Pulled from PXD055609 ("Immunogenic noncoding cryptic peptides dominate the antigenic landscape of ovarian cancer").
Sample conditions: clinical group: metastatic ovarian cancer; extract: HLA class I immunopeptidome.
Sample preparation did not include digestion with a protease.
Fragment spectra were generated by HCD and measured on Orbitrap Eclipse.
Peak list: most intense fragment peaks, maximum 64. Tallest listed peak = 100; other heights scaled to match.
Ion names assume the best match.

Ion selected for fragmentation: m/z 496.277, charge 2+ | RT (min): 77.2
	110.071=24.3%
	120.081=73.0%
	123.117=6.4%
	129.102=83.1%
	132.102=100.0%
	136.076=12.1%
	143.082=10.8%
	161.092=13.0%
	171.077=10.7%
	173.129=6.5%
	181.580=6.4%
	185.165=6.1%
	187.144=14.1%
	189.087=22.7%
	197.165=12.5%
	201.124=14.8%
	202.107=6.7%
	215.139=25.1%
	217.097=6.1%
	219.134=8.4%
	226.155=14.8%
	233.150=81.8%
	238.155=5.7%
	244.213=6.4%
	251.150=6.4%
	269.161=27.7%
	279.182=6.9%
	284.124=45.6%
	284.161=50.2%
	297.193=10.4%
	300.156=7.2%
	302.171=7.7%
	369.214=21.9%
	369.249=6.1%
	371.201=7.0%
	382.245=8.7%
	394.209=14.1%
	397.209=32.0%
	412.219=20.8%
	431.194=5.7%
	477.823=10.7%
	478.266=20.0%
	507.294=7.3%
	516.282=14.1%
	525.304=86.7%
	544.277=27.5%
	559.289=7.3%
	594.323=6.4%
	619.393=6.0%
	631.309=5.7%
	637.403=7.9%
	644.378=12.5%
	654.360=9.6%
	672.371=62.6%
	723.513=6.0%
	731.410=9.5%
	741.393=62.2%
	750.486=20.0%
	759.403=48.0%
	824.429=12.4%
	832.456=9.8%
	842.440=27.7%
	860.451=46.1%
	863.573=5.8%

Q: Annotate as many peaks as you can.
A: 132.10 [y1], 233.15 [y2], 226.16 [b2], 297.19 [b3], 412.22 [b4], 525.30 [b5], 672.37 [b6], 759.40 [b7], 860.45 [b8], 215.14 [y2-H2O], 302.17 [y3-H2O], 279.18 [b3-H2O], 394.21 [b4-H2O], 507.29 [b5-H2O], 654.36 [b6-H2O], 741.39 [b7-H2O], 371.20 [b7-H2O^2+], 842.44 [b8-H2O], 644.38 [a6], 731.41 [a7], 832.46 [a8], 161.09 [internal ST-CO], 171.08 [internal ST-H2O], 189.09 [internal ST], 284.12 [internal PAD], 300.16 [internal ADI], 397.21 [internal PADI], 544.28 [internal PADIF], 631.31 [internal PADIFS], 120.08 [Imm-F]

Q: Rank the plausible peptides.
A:
#1 KPADIFSTL - 99%

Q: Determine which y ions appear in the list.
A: y1 and y2.

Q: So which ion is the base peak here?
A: m/z 132.102 is due to y1, that is, the last residue (L), charge 1+.

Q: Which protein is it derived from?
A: Coiled-coil domain-containing protein 66 (CCDC66, A2RUB6), residues 242 to 250.

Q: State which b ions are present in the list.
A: b2, b3, b4, b5, b6, b7 and b8.